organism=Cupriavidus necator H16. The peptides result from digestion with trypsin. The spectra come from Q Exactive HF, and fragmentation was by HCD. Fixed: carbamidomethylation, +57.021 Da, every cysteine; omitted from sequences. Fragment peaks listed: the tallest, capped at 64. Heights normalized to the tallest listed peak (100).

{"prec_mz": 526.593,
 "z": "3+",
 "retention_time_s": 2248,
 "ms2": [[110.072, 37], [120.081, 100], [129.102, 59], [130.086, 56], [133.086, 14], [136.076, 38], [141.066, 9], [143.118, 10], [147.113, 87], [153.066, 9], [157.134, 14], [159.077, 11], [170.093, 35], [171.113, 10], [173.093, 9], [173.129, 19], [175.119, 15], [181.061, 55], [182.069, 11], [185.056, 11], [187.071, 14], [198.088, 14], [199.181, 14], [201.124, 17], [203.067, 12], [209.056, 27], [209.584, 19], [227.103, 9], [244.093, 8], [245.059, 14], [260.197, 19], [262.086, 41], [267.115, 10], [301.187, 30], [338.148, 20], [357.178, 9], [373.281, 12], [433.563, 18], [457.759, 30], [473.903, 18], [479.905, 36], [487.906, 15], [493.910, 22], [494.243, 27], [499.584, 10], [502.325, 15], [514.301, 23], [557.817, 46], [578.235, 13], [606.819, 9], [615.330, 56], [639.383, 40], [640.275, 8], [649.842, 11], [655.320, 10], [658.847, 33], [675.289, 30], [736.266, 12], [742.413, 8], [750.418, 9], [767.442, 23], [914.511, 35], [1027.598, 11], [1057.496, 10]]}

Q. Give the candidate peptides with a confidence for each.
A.
* NM[+15.9949]SN[+0.9840]SLFQHELIK 0.99

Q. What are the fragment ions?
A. imm. F = 120.081 | y1 = 147.113 | y1-H2O = 129.102 | y1-NH3 = 130.086 | y10++ = 615.330 | y9++ = 557.817 | b2 = 262.086 | y5 = 639.383 | imm. H = 110.072 | y7 = 914.511 | y11++ = 658.847 | y7++ = 457.759 | y6 = 767.442 | y8++ = 514.301 | int. SL-CO = 173.129 | y2 = 260.197 | int. SL = 201.124 | y4 = 502.325 | b2-CH4SO = 198.088 | b2-NH3 = 245.059 | int. SN[+0.9840] = 203.067 | y3 = 373.281 | int. SN[+0.9840]-H2O = 185.056 | y8 = 1027.598 | y11-H2O++ = 649.842 | y6-NH3 = 750.418 | y10-NH3++ = 606.819

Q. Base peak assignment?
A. m/z 120.081 is identified as imm. F, representing the immonium ion of phenylalanine.

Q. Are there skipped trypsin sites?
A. No, none.

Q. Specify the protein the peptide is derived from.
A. Large ribosomal subunit protein bL17 (rplQ, Q0K646), residues 23 to 35.